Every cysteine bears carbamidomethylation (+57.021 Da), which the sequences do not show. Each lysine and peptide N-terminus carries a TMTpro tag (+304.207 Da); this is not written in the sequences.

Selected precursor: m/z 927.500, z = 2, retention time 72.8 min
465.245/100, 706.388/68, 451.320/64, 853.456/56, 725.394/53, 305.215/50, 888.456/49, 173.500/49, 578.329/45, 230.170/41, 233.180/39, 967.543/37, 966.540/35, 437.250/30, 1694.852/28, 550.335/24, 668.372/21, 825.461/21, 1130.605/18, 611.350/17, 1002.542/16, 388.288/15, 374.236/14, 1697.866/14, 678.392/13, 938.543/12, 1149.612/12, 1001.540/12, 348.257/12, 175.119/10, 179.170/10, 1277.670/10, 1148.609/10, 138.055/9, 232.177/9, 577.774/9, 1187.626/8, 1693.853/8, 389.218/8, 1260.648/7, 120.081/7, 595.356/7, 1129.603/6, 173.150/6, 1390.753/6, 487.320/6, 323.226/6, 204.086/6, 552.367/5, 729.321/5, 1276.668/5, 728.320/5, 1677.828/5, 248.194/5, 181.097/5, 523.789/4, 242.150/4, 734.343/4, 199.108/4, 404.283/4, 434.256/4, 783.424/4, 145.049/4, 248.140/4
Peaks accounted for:
| m/z | ion |
|---|---|
| 451.320 | y1 +K |
| 611.350 | y2 +C |
| 668.372 | y3 +G |
| 725.394 | y4 +G |
| 888.456 | y5 +Y |
| 1001.540 | y6 +I |
| 1148.609 | y7 +F |
| 1276.668 | y8 +Q |
| 465.245 | b1 +C |
| 578.329 | b2 +I |
| 706.388 | b3 +Q |
| 853.456 | b4 +F |
| 966.540 | b5 +I |
| 1129.603 | b6 +Y |
| 437.250 | a1 |
| 550.335 | a2 |
| 678.392 | a3 |
| 825.461 | a4 |
| 938.543 | a5 |
| 242.150 | int IQ |
| 389.218 | int IQF |
| 120.081 | imm. F |
| 305.215 | cleaved tag |
| 967.543 | b5 M+1 |
| 1149.612 | y7 M+1 |
What it could be: {"CIQFIYGGCK": 0.99}
Chemical formula: C71[13C]14H134N16[15N]4O21S2 | Calculated mass: 1852.9825 Da | Explained intensity: 64% | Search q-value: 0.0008 | Protein: Protein AMBP (Ambp, Q64240) | Protein's organism: Rattus norvegicus | Precursor neutral mass: 1852.985 Da

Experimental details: This sample is of Rattus norvegicus origin. Experimental condition: material: whole brain. The protease here was trypsin. Instrument: Orbitrap Fusion (fragmentation by HCD).